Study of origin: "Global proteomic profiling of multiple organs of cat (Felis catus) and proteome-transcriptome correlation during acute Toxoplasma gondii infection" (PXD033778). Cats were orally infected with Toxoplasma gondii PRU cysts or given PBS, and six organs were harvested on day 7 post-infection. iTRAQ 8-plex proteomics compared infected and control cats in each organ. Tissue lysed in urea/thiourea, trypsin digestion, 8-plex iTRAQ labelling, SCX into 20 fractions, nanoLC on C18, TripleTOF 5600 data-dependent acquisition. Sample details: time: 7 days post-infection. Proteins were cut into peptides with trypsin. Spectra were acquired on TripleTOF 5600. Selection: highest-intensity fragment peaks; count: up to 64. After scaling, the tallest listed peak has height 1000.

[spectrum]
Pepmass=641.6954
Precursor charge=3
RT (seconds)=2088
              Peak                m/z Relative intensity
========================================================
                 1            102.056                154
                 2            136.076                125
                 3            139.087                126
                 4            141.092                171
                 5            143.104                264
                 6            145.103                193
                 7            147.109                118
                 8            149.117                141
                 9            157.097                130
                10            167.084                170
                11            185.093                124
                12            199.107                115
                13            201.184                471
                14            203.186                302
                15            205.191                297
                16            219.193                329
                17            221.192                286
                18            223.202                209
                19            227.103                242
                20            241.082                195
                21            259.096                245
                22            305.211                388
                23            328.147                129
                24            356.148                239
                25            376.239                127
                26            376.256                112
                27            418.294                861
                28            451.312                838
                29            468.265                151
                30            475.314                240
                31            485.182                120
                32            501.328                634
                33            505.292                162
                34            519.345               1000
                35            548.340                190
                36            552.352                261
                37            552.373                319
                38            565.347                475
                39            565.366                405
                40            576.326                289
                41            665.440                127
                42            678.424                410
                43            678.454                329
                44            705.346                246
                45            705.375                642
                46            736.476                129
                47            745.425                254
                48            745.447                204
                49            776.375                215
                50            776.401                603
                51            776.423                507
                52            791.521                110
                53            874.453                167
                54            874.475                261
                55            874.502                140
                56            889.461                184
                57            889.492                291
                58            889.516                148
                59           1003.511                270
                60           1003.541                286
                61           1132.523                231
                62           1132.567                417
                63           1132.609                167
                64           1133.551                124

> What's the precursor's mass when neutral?
Result 1922.064 Da; calc: (m/z − 1.00728) × 3.

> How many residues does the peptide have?
Length: 11 residues.

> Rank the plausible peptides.
[iTRAQ8plex]-LTPEEEEILNK[iTRAQ8plex]
Posterior probability: 0.99

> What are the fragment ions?
- 102.056: E immonium
- 305.211: cleaved tag
- 328.147: int TPE
- 418.294: b1
- 451.312: y1
- 501.328: b2-H2O
- 519.345: b2
- 548.340: y2-NH3
- 565.366: y2
- 678.454: y3
- 745.447: b4
- 791.521: y4
- 874.475: b5
- 1003.511: b6
- 1132.567: b7

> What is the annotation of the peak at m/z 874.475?
The peak at m/z 874.475 is assigned to b5, which represents the first 5 residues (LTPEE), charge 1+.

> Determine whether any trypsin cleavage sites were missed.
Zero missed sites.